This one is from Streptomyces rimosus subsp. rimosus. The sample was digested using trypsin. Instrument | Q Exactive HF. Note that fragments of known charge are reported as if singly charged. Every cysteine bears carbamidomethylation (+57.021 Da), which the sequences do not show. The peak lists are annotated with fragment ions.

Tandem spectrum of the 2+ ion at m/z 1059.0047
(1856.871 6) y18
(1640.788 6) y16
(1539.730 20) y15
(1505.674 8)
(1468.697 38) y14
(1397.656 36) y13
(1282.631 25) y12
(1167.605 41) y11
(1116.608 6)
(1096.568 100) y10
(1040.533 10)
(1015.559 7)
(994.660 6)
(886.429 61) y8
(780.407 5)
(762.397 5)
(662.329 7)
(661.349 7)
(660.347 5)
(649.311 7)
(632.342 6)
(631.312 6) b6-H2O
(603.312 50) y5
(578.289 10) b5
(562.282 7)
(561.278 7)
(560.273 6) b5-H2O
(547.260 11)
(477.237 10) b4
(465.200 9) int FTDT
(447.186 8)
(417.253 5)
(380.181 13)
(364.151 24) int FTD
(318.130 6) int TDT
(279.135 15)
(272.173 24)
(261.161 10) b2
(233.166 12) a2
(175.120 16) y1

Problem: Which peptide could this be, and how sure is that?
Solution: IFTDTAADDAPLPADGELER
Estimated confidence: 0.99

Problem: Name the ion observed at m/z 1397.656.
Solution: mz=1397.656; ion=y13; description=the last 13 residues (DDAPLPADGELER), charge 1+

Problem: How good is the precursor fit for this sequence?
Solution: The calculated m/z is 1059.0053, so the error is -0.6 ppm.

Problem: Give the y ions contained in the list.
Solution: y1, y5, y8, y10, y11, y12, y13, y14, y15, y16 and y18.